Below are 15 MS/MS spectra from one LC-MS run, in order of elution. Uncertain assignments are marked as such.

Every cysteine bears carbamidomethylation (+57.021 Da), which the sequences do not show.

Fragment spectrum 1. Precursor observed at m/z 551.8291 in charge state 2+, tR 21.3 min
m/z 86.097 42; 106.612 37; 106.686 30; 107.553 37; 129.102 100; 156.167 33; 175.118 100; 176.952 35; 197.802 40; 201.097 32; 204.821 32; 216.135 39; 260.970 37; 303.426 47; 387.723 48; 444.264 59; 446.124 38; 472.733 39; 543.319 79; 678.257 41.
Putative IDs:
1. SKIIQAMRR	moderate, 65%
Identified fragments: immonium L/I = 86.10, y1 = 175.12, b2 = 216.14, y6^2+ = 387.72, y7^2+ = 444.26, parent-NH3^2+ = 543.32

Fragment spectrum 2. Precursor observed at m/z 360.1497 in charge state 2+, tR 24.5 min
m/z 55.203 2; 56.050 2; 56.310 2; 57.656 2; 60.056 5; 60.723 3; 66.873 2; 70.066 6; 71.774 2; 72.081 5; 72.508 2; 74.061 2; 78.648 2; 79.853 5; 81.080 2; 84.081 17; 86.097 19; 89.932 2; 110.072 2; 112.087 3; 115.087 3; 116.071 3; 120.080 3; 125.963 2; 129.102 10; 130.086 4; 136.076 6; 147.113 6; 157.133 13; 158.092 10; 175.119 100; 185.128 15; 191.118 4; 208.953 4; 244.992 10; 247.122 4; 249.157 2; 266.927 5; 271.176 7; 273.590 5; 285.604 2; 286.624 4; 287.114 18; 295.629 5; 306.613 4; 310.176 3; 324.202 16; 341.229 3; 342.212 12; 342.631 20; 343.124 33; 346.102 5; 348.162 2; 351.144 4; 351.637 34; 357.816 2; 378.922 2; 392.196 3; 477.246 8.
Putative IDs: no reliable match

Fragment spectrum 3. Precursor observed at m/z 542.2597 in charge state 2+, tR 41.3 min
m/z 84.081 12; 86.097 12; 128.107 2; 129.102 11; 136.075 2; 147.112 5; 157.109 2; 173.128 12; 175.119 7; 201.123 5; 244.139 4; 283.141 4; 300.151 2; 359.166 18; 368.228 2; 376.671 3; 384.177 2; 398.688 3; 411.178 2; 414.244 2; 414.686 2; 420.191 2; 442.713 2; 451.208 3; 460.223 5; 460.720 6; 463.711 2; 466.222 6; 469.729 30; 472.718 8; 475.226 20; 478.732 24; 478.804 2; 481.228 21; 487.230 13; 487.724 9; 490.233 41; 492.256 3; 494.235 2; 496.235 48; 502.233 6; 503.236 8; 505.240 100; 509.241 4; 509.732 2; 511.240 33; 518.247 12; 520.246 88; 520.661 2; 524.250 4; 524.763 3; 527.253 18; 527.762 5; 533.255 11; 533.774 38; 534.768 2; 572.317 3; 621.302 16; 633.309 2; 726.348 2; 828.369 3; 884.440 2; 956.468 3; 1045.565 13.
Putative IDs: unidentified

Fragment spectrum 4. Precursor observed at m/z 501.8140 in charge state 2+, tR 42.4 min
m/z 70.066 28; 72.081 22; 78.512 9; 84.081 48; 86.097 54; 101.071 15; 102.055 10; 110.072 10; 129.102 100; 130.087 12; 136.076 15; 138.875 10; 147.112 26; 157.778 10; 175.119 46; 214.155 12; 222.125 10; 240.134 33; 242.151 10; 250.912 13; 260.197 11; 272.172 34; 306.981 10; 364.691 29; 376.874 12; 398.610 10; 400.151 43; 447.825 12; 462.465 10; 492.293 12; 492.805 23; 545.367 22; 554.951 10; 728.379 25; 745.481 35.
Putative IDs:
1. EKTVTLALK	high, 85%
Identified fragments: immonium V = 72.08, immonium K-NH3 = 84.08, immonium L/I = 86.10, a1 = 102.06, y1-H2O = 129.10, y1-NH3 = 130.09, y1 = 147.11, b2-H2O = 240.13, y2 = 260.20, parent-H2O^2+ = 492.81, y5 = 545.37, y7 = 745.48

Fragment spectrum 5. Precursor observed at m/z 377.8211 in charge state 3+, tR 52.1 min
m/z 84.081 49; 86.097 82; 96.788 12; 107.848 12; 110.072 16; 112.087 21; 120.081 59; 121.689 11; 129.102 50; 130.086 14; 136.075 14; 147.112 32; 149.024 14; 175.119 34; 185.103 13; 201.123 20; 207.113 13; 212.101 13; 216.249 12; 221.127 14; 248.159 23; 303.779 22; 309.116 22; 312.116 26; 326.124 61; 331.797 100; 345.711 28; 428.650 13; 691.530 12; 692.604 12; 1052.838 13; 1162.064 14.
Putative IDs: none found

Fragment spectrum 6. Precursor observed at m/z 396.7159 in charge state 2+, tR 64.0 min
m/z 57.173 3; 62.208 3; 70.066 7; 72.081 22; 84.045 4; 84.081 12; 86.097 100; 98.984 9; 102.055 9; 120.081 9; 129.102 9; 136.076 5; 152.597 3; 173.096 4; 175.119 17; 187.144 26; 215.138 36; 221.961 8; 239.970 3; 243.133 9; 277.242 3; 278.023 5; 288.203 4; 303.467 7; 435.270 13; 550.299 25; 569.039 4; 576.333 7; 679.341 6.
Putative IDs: unassigned

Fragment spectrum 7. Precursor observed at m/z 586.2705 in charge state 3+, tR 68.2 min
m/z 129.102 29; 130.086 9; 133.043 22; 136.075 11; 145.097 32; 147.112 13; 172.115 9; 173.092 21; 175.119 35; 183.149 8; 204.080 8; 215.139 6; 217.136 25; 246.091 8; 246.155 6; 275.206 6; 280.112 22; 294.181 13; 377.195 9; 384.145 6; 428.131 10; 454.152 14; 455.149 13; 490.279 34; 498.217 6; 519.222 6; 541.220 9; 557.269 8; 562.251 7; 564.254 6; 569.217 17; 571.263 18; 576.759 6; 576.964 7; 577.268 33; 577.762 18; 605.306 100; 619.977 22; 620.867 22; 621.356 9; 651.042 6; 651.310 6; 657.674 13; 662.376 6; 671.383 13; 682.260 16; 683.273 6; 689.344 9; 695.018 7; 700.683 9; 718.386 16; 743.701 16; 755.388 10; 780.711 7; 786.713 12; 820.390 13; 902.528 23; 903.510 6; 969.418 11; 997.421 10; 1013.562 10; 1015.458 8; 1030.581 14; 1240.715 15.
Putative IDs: unassigned

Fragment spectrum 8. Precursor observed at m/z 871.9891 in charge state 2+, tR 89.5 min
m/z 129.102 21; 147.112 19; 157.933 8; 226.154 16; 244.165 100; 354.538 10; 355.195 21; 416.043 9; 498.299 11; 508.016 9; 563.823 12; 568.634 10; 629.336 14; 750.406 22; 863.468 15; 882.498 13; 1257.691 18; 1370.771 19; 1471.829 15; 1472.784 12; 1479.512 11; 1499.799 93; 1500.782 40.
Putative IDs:
1. KRNEILQLMMIEPK	high, 90%
Identified fragments: y1-H2O = 129.10, y1 = 147.11, y2-H2O = 226.15, y2 = 244.17, y3-H2O = 355.20, b8^2+ = 498.30, b9^2+ = 563.82, b10^2+ = 629.34, b12^2+ = 750.41, parent-NH3^2+ = 863.47, b10 = 1257.69, b11 = 1370.77, b12 = 1499.80

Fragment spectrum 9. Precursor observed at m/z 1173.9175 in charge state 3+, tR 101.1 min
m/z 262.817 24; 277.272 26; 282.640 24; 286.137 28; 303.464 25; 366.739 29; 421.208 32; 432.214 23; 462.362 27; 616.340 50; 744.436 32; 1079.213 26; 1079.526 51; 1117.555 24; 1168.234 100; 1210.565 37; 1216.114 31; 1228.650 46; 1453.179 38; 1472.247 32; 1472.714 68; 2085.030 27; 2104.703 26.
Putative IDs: unknown

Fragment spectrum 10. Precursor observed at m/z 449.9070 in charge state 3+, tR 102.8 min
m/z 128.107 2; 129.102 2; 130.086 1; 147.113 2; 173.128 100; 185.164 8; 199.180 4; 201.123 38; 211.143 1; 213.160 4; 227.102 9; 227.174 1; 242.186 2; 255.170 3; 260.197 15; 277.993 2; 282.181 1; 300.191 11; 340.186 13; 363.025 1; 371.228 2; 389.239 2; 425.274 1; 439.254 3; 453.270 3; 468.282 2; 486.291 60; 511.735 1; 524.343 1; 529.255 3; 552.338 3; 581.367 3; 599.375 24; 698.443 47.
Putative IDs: no reliable match

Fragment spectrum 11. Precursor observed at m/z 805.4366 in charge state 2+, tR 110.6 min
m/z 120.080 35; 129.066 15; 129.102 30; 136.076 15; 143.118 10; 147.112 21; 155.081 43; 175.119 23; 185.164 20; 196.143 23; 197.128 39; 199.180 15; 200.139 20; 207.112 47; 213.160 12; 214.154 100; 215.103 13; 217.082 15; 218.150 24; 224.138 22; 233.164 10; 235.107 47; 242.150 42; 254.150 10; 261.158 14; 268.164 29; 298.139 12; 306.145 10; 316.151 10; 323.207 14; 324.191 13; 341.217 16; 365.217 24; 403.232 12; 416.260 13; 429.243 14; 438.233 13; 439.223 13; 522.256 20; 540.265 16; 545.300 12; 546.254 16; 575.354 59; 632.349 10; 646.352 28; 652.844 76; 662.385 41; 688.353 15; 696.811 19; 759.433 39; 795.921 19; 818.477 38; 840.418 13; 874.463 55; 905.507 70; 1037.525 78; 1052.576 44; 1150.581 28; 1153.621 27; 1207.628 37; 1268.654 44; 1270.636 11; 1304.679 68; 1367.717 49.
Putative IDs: not identified

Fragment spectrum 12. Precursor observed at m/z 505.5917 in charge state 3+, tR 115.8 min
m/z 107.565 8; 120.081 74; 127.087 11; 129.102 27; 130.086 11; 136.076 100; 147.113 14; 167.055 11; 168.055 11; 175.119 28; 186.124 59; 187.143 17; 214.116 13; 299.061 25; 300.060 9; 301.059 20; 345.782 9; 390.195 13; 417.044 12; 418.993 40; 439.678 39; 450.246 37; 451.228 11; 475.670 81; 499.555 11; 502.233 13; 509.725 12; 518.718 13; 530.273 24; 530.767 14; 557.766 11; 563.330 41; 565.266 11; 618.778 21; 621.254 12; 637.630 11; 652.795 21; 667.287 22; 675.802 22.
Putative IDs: none found

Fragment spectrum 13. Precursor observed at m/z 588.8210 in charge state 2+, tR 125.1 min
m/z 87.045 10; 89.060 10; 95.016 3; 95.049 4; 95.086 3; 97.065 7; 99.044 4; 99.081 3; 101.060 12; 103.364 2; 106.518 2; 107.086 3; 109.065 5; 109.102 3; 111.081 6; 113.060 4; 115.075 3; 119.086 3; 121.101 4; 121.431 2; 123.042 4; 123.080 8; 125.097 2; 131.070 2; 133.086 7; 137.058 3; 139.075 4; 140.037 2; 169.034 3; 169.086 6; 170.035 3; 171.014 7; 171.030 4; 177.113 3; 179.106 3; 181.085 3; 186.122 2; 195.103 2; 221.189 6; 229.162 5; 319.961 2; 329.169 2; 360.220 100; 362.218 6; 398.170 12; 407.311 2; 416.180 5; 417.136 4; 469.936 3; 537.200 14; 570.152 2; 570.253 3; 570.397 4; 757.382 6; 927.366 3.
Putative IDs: no confident match

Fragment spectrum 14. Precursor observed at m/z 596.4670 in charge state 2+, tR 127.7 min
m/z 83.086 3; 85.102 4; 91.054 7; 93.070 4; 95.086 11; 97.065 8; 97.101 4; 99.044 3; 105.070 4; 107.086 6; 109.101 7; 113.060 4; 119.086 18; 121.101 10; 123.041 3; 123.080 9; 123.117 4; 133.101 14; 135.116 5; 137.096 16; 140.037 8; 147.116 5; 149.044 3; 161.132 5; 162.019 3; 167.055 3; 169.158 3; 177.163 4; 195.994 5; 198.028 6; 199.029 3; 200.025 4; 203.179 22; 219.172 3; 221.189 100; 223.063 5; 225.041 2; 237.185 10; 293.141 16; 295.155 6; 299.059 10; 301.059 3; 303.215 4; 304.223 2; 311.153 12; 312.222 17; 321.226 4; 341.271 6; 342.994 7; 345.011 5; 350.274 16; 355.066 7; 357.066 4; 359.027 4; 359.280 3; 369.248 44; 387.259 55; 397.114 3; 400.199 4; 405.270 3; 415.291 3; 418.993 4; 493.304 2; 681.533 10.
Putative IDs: unassigned

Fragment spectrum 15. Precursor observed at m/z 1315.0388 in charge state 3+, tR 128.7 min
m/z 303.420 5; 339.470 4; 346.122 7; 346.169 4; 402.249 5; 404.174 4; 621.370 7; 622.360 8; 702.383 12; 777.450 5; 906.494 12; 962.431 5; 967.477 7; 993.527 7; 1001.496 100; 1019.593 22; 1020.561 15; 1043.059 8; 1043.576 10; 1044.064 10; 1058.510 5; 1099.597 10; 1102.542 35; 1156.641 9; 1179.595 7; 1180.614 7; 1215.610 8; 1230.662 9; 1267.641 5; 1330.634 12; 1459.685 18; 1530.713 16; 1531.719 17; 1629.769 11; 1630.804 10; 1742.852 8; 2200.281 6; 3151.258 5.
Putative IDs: unassigned

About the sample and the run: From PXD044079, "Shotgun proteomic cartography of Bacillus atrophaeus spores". The sample was prepared from Bacillus atrophaeus ATCC 9372. Recorded for this sample: strain: ATCC 9372; material: spores; extract: SDS-PAGE single band, trypsin digest. The protein sample was treated with trypsin for digestion. Instrument = Q Exactive HF.